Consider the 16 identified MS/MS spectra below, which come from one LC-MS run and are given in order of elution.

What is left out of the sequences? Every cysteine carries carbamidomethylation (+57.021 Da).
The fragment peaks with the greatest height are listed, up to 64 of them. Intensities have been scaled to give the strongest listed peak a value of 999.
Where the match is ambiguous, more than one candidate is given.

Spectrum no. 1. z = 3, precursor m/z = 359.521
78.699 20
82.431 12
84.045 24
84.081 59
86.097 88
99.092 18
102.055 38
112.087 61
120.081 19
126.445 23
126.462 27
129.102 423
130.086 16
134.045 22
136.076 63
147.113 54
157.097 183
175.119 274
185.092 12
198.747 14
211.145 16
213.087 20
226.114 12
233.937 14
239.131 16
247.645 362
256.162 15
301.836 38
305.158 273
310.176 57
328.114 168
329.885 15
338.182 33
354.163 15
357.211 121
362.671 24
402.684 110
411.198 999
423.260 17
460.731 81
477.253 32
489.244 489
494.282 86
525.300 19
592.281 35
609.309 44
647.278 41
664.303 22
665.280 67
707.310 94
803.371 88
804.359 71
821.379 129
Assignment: VGVPDDYRR, near certain
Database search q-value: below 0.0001
From protein: DUF676 domain-containing protein (SMACR_05907, A0A8S8ZYV7)
Interpreted peaks:
y1+ 175.119
y3+ 494.282
y3++ 247.645
y4+ 609.309
y4++ 305.158
y5++ 362.671
y6++ 411.198
y7++ 460.731
y8++ 489.244
b2+ 157.097
b3+ 256.162
y3-NH3+ 477.253
y3-NH3++ 239.131
y4-NH3+ 592.281
y5-NH3+ 707.310
y6-H2O+ 803.371
y6-NH3+ 804.359
y6-NH3++ 402.684
a2+ 129.102
internal PD-CO 185.092
internal PD 213.087
internal PDD 328.114
internal PDDYR 647.278
imm(R-NH3) 112.087
imm(Y) 136.076

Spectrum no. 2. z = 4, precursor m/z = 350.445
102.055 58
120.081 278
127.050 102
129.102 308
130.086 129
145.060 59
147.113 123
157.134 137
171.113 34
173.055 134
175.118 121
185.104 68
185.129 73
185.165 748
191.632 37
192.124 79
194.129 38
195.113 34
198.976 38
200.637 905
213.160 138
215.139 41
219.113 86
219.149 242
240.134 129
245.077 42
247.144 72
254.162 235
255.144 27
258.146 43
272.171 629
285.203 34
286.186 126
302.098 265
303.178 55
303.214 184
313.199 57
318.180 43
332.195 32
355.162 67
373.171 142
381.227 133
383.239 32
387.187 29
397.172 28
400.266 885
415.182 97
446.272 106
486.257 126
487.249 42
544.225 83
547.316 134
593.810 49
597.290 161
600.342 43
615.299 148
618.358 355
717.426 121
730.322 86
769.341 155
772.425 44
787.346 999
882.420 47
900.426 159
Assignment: VLGDEIEKDPRK, near certain
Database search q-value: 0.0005
From protein: Glutamate synthase [NADH] (SMACR_02431, A0A8S8ZNE8)
Interpreted peaks:
y1+ 147.113
y2+ 303.214
y3+ 400.266
y3++ 200.637
y6+ 772.425
y10++ 593.810
b2+ 213.160
y1-H2O+ 129.102
y1-NH3+ 130.086
y2-H2O+ 285.203
y2-NH3+ 286.186
y3-NH3+ 383.239
y3-NH3++ 192.124
a2+ 185.165
internal GDE 302.098
internal EKD-H2O 355.162
internal EKD 373.171
internal LGDE 415.182
internal IEKD 486.257
imm(E) 102.055
Apparently also in the isolation window: LAFVATGGGKK/3 at m/z 350.21, with b2+ 185.129, b3+ 332.195, y5+ 446.272, y6+ 547.316, y7+ 618.358, y8+ 717.426

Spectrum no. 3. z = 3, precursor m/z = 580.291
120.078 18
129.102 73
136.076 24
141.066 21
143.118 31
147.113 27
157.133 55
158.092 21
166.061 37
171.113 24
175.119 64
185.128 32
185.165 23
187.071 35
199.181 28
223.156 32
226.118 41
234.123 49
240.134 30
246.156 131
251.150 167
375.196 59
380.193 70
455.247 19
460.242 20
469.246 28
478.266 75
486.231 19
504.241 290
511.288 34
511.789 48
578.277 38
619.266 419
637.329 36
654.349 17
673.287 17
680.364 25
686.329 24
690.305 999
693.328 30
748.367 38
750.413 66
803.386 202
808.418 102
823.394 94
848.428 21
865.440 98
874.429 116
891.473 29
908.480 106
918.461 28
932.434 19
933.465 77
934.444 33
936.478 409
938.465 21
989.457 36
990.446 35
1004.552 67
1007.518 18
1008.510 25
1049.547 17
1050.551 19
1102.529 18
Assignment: LHEKELDAIADEEAR, near certain
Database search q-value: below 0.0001
From protein: Carbonic anhydrase (cas2, C1L336)
Interpreted peaks:
y1+ 175.119
y2+ 246.156
y3+ 375.196
y4+ 504.241
y5+ 619.266
y6+ 690.305
y7+ 803.386
y8+ 874.429
y9+ 989.457
y10+ 1102.529
b2+ 251.150
b3+ 380.193
b5+ 637.329
b6+ 750.413
b7+ 865.440
b8+ 936.478
y1-NH3+ 158.092
y4-H2O+ 486.231
b8-H2O+ 918.461
a2+ 223.156
a8+ 908.480
internal AI-CO 157.133
internal AI 185.128
internal DA 187.071

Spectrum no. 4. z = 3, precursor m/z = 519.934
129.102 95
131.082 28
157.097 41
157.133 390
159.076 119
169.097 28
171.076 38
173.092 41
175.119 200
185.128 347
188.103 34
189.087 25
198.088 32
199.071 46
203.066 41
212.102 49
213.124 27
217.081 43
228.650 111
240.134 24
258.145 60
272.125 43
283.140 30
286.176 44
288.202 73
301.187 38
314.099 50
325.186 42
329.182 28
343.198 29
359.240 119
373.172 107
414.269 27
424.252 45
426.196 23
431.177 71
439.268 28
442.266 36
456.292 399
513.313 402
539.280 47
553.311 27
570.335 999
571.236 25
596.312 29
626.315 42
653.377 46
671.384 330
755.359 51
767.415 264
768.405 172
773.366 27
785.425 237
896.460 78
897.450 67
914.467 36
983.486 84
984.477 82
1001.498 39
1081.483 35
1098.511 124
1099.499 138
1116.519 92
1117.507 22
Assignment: LATGVDSENTGGPAIR, near certain
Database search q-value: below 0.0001
From protein: D-xylose 1-dehydrogenase (NADP(+), D-xylono-1,5-lactone-forming) (SMACR_02411, A0A8S8ZI70)
Interpreted peaks:
y1+ 175.119
y2+ 288.202
y3+ 359.240
y4+ 456.292
y4++ 228.650
y5+ 513.313
y6+ 570.335
y7+ 671.384
y8+ 785.425
y9+ 914.467
y10+ 1001.498
y11+ 1116.519
b2+ 185.128
b3+ 286.176
b4+ 343.198
b5+ 442.266
b8+ 773.366
y4-NH3+ 439.268
y6-NH3+ 553.311
y7-H2O+ 653.377
y8-H2O+ 767.415
y8-NH3+ 768.405
y9-H2O+ 896.460
y9-NH3+ 897.450
y10-H2O+ 983.486
y10-NH3+ 984.477
y11-H2O+ 1098.511
y11-NH3+ 1099.499
b4-H2O+ 325.186
b5-H2O+ 424.252
b6-H2O+ 539.280
b7-H2O+ 626.315
b8-H2O+ 755.359
a2+ 157.133
a5+ 414.269
internal GV-CO 129.102
internal TG-CO 131.082
internal GV 157.097
internal TG 159.076
internal PA 169.097
internal AT 173.092
internal SE-CO 189.087
internal SE-H2O 199.071
internal DS 203.066
internal GGP 212.102
internal SE 217.081
internal TGV-H2O 240.134
internal TGV 258.145
internal GVD 272.125
internal GGPA 283.140
internal ATGV 329.182
internal TGVD 373.172
internal VDSE 431.177

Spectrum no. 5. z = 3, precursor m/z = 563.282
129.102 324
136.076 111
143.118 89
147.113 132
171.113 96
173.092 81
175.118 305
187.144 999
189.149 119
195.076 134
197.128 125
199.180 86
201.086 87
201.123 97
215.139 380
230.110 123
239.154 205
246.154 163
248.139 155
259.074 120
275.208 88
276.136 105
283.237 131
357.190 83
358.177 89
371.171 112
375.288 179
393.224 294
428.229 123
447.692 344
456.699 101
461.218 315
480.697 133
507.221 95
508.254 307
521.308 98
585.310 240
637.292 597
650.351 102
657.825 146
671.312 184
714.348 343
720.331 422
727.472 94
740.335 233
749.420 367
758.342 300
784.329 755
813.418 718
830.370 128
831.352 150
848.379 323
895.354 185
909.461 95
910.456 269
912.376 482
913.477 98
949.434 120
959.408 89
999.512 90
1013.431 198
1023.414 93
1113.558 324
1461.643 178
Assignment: QFVAENSVVEYM(ox)KK, near certain
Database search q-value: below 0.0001
From protein: Cullin-1 (SMACR_07196, A0A8S8ZRM1)
Interpreted peaks:
y1+ 147.113
y2+ 275.208
y4+ 585.310
y5+ 714.348
y6+ 813.418
y8+ 999.512
y9+ 1113.558
b2+ 276.136
y1-H2O+ 129.102
y4-CH4SO+ 521.308
y5-CH4SO+ 650.351
y6-CH4SO+ 749.420
b3-H2O+ 357.190
b3-NH3+ 358.177
b4-H2O+ 428.229
b6-H2O+ 671.312
b7-H2O+ 758.342
a2+ 248.139
imm(Y) 136.076

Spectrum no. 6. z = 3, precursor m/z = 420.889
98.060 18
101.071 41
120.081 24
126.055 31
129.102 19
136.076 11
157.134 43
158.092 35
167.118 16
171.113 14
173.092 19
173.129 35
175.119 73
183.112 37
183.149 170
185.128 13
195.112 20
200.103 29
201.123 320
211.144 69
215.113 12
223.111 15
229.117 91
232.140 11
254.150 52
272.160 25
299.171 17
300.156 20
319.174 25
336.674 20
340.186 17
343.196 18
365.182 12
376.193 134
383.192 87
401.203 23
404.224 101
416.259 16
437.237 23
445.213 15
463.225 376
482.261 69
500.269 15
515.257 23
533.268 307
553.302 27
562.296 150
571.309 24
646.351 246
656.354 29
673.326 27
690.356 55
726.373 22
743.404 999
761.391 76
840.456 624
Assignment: DLATVAQVSGSGR, near certain
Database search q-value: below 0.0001
From protein: Ribosome recycling factor domain-containing protein (SMACR_08063, A0A8S8ZTE8)
Interpreted peaks:
y1+ 175.119
y2+ 232.140
y3+ 319.174
y4+ 376.193
y5+ 463.225
y6+ 562.296
y7+ 690.356
y8+ 761.391
b2+ 229.117
b3+ 300.156
b4+ 401.203
b5+ 500.269
b6+ 571.309
y1-NH3+ 158.092
y2-NH3+ 215.113
y5-H2O+ 445.213
y5-H2O++ 223.111
y7-NH3+ 673.326
y7-H2O++ 336.674
b4-H2O+ 383.192
b5-H2O+ 482.261
b6-H2O+ 553.302
a2+ 201.123
a3+ 272.160
internal VAQ 299.171
internal ATVA 343.196
imm(Q) 101.071

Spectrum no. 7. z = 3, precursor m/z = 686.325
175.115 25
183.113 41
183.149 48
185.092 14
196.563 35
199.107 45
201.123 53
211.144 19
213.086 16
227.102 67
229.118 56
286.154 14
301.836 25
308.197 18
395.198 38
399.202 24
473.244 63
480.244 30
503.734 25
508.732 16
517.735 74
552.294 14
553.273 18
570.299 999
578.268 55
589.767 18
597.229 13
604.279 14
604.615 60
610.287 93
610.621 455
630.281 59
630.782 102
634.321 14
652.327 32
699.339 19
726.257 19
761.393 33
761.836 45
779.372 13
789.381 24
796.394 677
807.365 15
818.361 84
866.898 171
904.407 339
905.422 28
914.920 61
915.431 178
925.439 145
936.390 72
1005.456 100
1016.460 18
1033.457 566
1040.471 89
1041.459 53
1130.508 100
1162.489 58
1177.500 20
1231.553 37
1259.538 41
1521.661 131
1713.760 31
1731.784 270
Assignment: LDPPIGDATHDEPEPPSNR, near certain
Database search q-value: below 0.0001
From protein: Gelsolin (SMACR_02222, A0A8S8ZRN0)
Interpreted peaks:
y1+ 175.115
y4+ 473.244
y5+ 570.299
y6+ 699.339
y7+ 796.394
y8+ 925.439
y9+ 1040.471
y10+ 1177.500
y14+ 1521.661
y16+ 1731.784
y17++ 914.920
y17+++ 610.287
b2+ 229.118
y5-H2O+ 552.294
y5-NH3+ 553.273
y7-NH3+ 779.372
y11-H2O++ 630.782
y16-H2O+ 1713.760
b8-H2O+ 761.393
a2+ 201.123
internal PI-CO 183.149
internal PS 185.092
internal EP-CO 199.107
internal PI 211.144
internal DP 213.086
internal EP 227.102
internal PPI 308.197
internal PPIGD 480.244

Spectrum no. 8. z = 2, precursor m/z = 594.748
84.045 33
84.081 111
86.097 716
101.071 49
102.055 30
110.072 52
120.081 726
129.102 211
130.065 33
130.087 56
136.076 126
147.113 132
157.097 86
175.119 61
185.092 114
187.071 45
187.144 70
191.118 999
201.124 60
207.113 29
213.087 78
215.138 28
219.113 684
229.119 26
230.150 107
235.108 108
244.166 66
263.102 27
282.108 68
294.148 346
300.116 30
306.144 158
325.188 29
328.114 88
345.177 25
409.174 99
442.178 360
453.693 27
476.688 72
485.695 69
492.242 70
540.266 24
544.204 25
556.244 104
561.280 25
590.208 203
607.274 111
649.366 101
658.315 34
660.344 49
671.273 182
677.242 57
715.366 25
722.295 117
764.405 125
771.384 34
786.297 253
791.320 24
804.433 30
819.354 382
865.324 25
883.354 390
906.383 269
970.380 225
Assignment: AFSPDDFDM(ox)K, near certain
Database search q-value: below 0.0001
From protein: Nucleoporin NUP82 (SMACR_05282, A0A8S8ZLS3)
Interpreted peaks:
y1+ 147.113
y2+ 294.148
y3+ 409.174
y4+ 556.244
y5+ 671.273
y6+ 786.297
y7+ 883.354
y7++ 442.178
y8+ 970.380
y8++ 485.695
b2+ 219.113
b3+ 306.144
y1-H2O+ 129.102
y1-NH3+ 130.087
y2-CH4SO+ 230.150
y3-CH4SO+ 345.177
y4-CH4SO+ 492.242
y5-CH4SO+ 607.274
y6-CH4SO+ 722.295
y7-CH4SO+ 819.354
y8-CH4SO+ 906.383
y8-CH4SO++ 453.693
y8-H2O++ 476.688
a2+ 191.118
internal SP-CO 157.097
internal SP 185.092
internal FS-CO 207.113
internal PD 213.087
internal FS 235.108
internal DF 263.102
internal SPD-H2O 282.108
internal SPD 300.116
internal PDD 328.114
internal PDDFD 590.208
imm(K-NH3) 84.081
imm(F) 120.081

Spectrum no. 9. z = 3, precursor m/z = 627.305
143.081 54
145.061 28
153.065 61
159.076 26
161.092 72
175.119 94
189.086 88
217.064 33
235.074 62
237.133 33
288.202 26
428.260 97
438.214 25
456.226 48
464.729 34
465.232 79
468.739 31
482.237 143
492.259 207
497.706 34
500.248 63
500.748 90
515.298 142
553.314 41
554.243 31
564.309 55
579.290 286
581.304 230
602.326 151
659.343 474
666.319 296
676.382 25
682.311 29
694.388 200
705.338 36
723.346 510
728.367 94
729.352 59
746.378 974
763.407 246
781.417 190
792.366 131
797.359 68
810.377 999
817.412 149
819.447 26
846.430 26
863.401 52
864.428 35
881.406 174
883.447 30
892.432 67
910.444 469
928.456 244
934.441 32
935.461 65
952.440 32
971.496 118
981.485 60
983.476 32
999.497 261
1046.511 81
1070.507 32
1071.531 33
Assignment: STGVHVLSM(ox)AASGSSGM(ox)LR, near certain
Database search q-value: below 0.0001
From protein: Fruit body lectin homologue (tap1, Q50IV4)
Interpreted peaks:
y1+ 175.119
y2+ 288.202
y4+ 492.259
y5+ 579.290
y6+ 666.319
y7+ 723.346
y8+ 810.377
y9+ 881.406
y10+ 952.440
b2+ 189.086
b5+ 482.237
b6+ 581.304
b7+ 694.388
b8+ 781.417
b9+ 928.456
b9++ 464.729
b10+ 999.497
b10++ 500.248
y4-CH4SO+ 428.260
y6-CH4SO+ 602.326
y7-CH4SO+ 659.343
y7-H2O+ 705.338
y8-CH4SO+ 746.378
y8-H2O+ 792.366
y9-CH4SO+ 817.412
y9-H2O+ 863.401
y10-H2O+ 934.441
b7-H2O+ 676.382
b8-H2O+ 763.407
b9-H2O+ 910.444
b10-H2O+ 981.485
a2+ 161.092
a10+ 971.496
internal AA 143.081
internal SG 145.061
internal TG 159.076
internal SM(ox)-H2O 217.064
internal SM(ox) 235.074
internal VH 237.133

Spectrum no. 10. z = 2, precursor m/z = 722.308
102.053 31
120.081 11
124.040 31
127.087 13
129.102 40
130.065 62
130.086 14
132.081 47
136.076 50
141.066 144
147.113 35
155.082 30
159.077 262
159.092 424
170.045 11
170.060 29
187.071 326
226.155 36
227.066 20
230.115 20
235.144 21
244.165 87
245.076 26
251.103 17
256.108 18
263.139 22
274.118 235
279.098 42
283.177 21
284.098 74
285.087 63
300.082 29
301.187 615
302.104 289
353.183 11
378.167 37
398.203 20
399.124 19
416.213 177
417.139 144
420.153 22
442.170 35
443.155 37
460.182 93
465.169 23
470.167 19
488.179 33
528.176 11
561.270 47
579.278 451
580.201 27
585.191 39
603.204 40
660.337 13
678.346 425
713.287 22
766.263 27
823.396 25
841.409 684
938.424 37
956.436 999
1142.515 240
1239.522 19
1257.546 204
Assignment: GEDWDYVYDGPK, near certain
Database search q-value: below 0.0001
From protein: Uncharacterized protein (SMACR_00232, A0A8S9A805)
Interpreted peaks:
y1+ 147.113
y2+ 244.165
y3+ 301.187
y4+ 416.213
y5+ 579.278
y6+ 678.346
y7+ 841.409
y8+ 956.436
y9+ 1142.515
y10+ 1257.546
b2+ 187.071
b4+ 488.179
b5+ 603.204
b6+ 766.263
y1-H2O+ 129.102
y1-NH3+ 130.086
y2-H2O+ 226.155
y3-H2O+ 283.177
y4-H2O+ 398.203
y5-H2O+ 561.270
y6-H2O+ 660.337
y7-H2O+ 823.396
y8-H2O+ 938.424
y10-H2O+ 1239.522
b4-H2O+ 470.167
b5-H2O+ 585.191
a2+ 159.077
a4+ 460.182
internal GP-CO 127.087
internal GP 155.082
internal ED-H2O 227.066
internal YV-CO 235.144
internal ED 245.076
internal DY-CO 251.103
internal YV 263.139
internal DY 279.098
internal DYV 378.167
internal DWD 417.139
internal DWDY 580.201
imm(Y) 136.076
imm(W) 159.092

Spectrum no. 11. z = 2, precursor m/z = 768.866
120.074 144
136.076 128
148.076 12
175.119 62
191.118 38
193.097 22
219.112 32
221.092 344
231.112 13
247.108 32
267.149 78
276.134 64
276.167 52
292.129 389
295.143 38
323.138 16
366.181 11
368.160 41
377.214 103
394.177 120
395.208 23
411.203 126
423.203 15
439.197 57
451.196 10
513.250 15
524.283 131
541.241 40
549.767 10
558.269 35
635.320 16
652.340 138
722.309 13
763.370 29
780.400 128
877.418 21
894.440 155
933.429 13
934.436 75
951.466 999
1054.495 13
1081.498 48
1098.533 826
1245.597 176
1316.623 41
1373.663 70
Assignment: YGAFFGNQQFTTR, near certain
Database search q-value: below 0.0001
From protein: Rhamnogalacturonase A/B/Epimerase-like pectate lyase domain-containing protein (SMACR_09511, A0A8S8ZC93)
Interpreted peaks:
y1+ 175.119
y2+ 276.167
y3+ 377.214
y4+ 524.283
y5+ 652.340
y6+ 780.400
y7+ 894.440
y8+ 951.466
y9+ 1098.533
y9++ 549.767
y10+ 1245.597
y12+ 1373.663
b2+ 221.092
b3+ 292.129
b4+ 439.197
y5-NH3+ 635.320
y6-NH3+ 763.370
y7-NH3+ 877.418
y8-NH3+ 934.436
y9-NH3+ 1081.498
a2+ 193.097
a4+ 411.203
internal AF-CO 191.118
internal AF 219.112
internal FF-CO 267.149
internal QF 276.134
internal FF 295.143
internal AFF 366.181
internal GAFF 423.203
imm(Y) 136.076

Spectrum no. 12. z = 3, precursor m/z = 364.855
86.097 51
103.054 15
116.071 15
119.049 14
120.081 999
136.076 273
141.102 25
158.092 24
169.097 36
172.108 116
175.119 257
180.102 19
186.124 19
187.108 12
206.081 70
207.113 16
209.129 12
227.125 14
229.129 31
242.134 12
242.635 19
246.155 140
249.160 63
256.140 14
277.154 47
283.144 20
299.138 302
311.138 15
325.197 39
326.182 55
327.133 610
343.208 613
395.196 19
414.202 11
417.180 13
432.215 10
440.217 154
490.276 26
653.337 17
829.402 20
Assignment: YYLYFPAR, near certain
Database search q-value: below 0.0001
From protein: Xylosidase/arabinosidase (SMACR_06817, A0A8S8ZLJ4)
Interpreted peaks:
y1+ 175.119
y2+ 246.155
y3+ 343.208
y3++ 172.108
y4+ 490.276
y5+ 653.337
b2+ 327.133
b3+ 440.217
y1-NH3+ 158.092
y2-NH3+ 229.129
y3-H2O+ 325.197
y3-NH3+ 326.182
a2+ 299.138
internal PA-CO 141.102
internal PA 169.097
internal YL-CO 249.160
internal YL 277.154
internal YF-CO 283.144
internal YF 311.138
imm(L/I) 86.097
imm(F) 120.081
imm(Y) 136.076

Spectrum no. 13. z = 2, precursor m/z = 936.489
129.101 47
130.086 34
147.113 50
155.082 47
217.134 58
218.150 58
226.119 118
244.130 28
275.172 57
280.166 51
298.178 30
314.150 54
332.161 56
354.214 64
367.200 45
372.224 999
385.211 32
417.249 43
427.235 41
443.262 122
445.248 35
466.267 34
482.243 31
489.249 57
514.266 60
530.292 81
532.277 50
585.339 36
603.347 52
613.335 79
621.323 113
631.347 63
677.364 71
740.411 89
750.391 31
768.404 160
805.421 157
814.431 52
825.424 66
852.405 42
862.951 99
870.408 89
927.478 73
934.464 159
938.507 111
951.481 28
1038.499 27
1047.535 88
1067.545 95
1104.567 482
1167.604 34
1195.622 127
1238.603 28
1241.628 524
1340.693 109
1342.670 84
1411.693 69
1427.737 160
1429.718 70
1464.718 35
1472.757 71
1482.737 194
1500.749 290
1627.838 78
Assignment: FPSLSVHGIEGAFSAPGAK, near certain
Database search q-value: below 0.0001
From protein: Peptidase M20 dimerisation domain-containing protein (SMACR_06937, A0A8S8ZS56)
Interpreted peaks:
y1+ 147.113
y2+ 218.150
y3+ 275.172
y4+ 372.224
y5+ 443.262
y6+ 530.292
y7+ 677.364
y9+ 805.421
y10+ 934.464
y11+ 1047.535
y12+ 1104.567
y13+ 1241.628
y13++ 621.323
y14+ 1340.693
y15+ 1427.737
y17+ 1627.838
y17++ 814.431
y18++ 862.951
b3+ 332.161
b4+ 445.248
b5+ 532.277
b6+ 631.347
b7+ 768.404
b8+ 825.424
b9+ 938.507
b10+ 1067.545
b12+ 1195.622
b13+ 1342.670
b14+ 1429.718
b15+ 1500.749
y1-H2O+ 129.101
y1-NH3+ 130.086
y4-H2O+ 354.214
b3-H2O+ 314.150
b4-H2O+ 427.235
b5-H2O+ 514.266
b6-H2O+ 613.335
b7-H2O+ 750.391
b14-H2O+ 1411.693
b15-H2O+ 1482.737
a2+ 217.134
a4+ 417.249
a6+ 603.347
a7+ 740.411
a15+ 1472.757
precursor-H2O++ 927.478
internal PG 155.082
internal APG 226.119
internal PSL-H2O 280.166
internal PSL 298.178
internal PSLS 385.211

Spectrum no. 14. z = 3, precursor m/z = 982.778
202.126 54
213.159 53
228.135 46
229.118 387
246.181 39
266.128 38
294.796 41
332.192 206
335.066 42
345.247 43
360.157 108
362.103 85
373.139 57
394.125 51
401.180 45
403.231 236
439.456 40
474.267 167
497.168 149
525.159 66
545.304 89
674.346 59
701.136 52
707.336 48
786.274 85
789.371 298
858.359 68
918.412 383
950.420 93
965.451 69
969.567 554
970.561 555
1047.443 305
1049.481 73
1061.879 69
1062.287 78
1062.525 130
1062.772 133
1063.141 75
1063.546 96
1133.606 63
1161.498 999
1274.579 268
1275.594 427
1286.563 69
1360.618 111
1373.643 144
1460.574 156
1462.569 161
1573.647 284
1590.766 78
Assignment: DIMYGNEQHEWGLVINEEDEAAAGQK, near certain
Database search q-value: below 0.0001
From protein: Branched-chain-amino-acid aminotransferase (SMACR_05595, A0A8S8ZEV9)
Interpreted peaks:
y3+ 332.192
y4+ 403.231
y5+ 474.267
y6+ 545.304
y7+ 674.346
y8+ 789.371
y9+ 918.412
y10+ 1047.443
y11+ 1161.498
y12+ 1274.579
y13+ 1373.643
b2+ 229.118
b3+ 360.157
b12+ 1460.574
b13+ 1573.647
b16++ 950.420
internal LV 213.159
internal IN 228.135

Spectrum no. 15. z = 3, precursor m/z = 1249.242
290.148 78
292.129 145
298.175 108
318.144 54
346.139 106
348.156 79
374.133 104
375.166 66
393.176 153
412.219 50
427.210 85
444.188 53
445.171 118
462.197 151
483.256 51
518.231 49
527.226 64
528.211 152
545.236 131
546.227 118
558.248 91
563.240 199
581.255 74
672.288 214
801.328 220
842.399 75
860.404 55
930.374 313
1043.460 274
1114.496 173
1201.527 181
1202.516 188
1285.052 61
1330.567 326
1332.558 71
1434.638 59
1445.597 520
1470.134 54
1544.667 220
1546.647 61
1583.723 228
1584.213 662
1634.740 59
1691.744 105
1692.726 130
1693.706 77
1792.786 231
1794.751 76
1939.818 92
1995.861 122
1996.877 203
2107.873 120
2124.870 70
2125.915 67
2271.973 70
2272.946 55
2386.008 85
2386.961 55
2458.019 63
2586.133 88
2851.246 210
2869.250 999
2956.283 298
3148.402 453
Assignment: GYATSTPLSPSVQANFQGFTFVDESALEENMHDR, near certain
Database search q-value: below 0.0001
From protein: non-specific serine/threonine protein kinase (SMACR_02921, A0A8S8ZXD3)
Interpreted peaks:
y2+ 290.148
y3+ 427.210
y4+ 558.248
y5+ 672.288
y6+ 801.328
y7+ 930.374
y8+ 1043.460
y9+ 1114.496
y10+ 1201.527
y11+ 1330.567
y12+ 1445.597
y13+ 1544.667
y14+ 1691.744
y15+ 1792.786
y17+ 1996.877
y19+ 2271.973
y20+ 2386.008
y25++ 1434.638
b3+ 292.129
b4+ 393.176
b6+ 581.255
y18-NH3+ 2107.873
y25-NH3+ 2851.246
y28-NH3+ 3148.402
b4-H2O+ 375.166
b5-H2O+ 462.197
b6-H2O+ 563.240
b9-H2O+ 860.404
internal PLS 298.175
internal PSVQ 412.219
internal PSVQA 483.256

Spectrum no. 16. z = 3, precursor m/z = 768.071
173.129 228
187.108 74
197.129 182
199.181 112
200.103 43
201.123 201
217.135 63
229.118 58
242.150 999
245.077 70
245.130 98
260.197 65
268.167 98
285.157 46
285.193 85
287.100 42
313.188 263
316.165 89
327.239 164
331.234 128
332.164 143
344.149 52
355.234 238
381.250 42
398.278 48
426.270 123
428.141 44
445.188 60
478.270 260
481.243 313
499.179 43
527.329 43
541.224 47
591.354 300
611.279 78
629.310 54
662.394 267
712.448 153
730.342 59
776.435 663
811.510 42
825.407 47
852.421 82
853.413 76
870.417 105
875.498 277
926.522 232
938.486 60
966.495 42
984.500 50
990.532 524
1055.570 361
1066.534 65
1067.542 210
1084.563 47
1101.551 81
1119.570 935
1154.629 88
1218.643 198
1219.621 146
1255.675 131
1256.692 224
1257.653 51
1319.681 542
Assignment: GALIATGDNGITVEDVNAIM(ox)AIK, near certain
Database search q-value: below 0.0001
From protein: Glutamate dehydrogenase (SMACR_07546, A0A8S9A0U9)
Interpreted peaks:
y2+ 260.197
y3+ 331.234
y4+ 478.270
y5+ 591.354
y6+ 662.394
y7+ 776.435
y8+ 875.498
y9+ 990.532
y10+ 1119.570
y11+ 1218.643
y12+ 1319.681
b3+ 242.150
b4+ 355.234
b5+ 426.270
b12+ 1084.563
y10-CH4SO+ 1055.570
y10-H2O+ 1101.551
b10-H2O+ 852.421
b10-NH3+ 853.413
b11-NH3+ 966.495
b12-NH3+ 1067.542
a4+ 327.239
a5+ 398.278
internal TV-CO 173.129
internal TV 201.123
internal VE 229.118
internal ED 245.077
internal NGI 285.157
internal GDN 287.100
internal AIM(ox) 332.164

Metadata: Derived from Sordaria macrospora. Sample conditions: strain: R19027 (wild type); genotype: wild type; genome: PRJNA391581; material: mycelium; time: 7 days; medium: BMM liquid medium; method: trypsin digestion, pH 8. The peptides come from proteins digested with trypsin.